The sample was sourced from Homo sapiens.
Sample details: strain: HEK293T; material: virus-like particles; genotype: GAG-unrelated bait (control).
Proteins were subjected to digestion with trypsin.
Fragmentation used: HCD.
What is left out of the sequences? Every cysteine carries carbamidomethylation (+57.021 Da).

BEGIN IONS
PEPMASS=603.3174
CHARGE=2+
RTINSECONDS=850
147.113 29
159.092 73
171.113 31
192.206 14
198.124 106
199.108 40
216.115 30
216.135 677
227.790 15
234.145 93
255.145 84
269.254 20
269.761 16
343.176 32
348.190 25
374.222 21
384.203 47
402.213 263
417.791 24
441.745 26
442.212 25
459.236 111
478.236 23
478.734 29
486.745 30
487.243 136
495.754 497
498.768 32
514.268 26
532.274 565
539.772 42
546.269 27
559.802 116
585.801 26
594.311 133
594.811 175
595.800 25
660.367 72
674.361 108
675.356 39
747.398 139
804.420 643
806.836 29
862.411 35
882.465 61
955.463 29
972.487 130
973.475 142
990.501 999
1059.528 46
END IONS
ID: SKWGSKPSNSK (confidence 99%)
Modified residues: none | Theoretical neutral mass: 1204.6200 Da | Backbone bonds with an ion: 9 of 10 | Species: Homo sapiens | Neutral mass: 1204.620 Da | Residues whose order the peaks leave open: P7-S8
Fragment annotation: 990.501 -> y9 | 216.135 -> b2 | 804.420 -> y8 | 532.274 -> y5 | 495.754 -> y9²⁺ | 402.213 -> b3 | 594.811 -> parent-NH3²⁺ | 973.475 -> y9-NH3 | 747.398 -> y7 | 487.243 -> y9-NH3²⁺ | 594.311 -> parent-H2O²⁺ | 972.487 -> b9 | 559.802 -> y10²⁺ | 459.236 -> b4 | 674.361 -> b6 | 198.124 -> b2-H2O | 234.145 -> y2 | 159.092 -> imm(W) | 660.367 -> y6 | 384.203 -> b3-H2O | 1059.528 -> b10 | 199.108 -> b2-NH3 | 486.745 -> b9²⁺ | 147.113 -> y1 | 955.463 -> b9-NH3 | 546.269 -> b5 | 514.268 -> y5-H2O | 348.190 -> y3 | 442.212 -> b4-NH3 | 478.236 -> b9-NH3²⁺ | 374.222 -> a3